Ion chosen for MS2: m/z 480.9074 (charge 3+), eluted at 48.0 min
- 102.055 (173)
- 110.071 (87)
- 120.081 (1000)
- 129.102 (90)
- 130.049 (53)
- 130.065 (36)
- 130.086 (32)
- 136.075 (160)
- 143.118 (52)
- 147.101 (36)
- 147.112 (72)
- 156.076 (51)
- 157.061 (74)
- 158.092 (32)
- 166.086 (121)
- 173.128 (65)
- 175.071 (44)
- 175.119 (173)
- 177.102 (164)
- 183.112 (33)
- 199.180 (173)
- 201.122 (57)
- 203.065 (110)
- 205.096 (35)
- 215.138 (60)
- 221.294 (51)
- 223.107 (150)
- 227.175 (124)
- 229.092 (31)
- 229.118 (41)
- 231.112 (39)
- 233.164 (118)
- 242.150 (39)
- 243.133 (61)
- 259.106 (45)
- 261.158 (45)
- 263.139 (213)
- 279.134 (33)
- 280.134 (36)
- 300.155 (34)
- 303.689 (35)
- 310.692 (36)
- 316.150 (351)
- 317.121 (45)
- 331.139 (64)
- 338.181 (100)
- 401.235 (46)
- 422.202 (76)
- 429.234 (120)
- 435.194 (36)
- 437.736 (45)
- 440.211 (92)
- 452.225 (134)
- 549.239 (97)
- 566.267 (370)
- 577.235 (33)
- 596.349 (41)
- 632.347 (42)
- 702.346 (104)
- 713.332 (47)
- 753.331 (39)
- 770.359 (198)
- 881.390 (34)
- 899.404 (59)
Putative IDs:
#1 SDLLLEGFNNYR, 0.99
Formula: C64H97N17O21; Precursor mass error: -2.9 ppm; Cleavages seen: 10 of 11; Source protein: Myosin-10 (MYH10, P35580); Location: 297-308
Assigned peaks:
mz,ion
175.119,y1+
338.181,y2+
452.225,y3+
566.267,y4+
713.332,y5+
770.359,y6+
899.404,y7+
203.065,b2+
316.150,b3+
429.234,b4+
158.092,y1-NH3+
435.194,y3-NH3+
549.239,y4-NH3+
753.331,y6-NH3+
881.390,y7-H2O+
175.071,a2+
177.102,int GF-CO
199.180,int LL-CO
201.122,int DL-CO
205.096,int GF
215.138,int LE-CO
227.175,int LL
229.092,int NN
229.118,int DL
243.133,int LE
300.155,int LEG
102.055,imm E
120.081,imm F
136.075,imm Y

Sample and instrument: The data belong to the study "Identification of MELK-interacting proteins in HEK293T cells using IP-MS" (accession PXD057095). The sample analysed here came from Homo sapiens. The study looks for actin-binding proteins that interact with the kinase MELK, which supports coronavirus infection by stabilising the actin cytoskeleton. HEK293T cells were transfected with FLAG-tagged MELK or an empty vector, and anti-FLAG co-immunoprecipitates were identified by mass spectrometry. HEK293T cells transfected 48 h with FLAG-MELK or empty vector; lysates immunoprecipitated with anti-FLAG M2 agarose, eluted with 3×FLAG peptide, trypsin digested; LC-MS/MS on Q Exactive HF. Recorded for this sample: strain: HEK293T; material: cell lysate; extract: anti-FLAG immunoprecipitate, 3×FLAG peptide eluate; time: 48 h after transfection. Digestion protease: trypsin. Instrument: Q Exactive HF (fragmentation by HCD).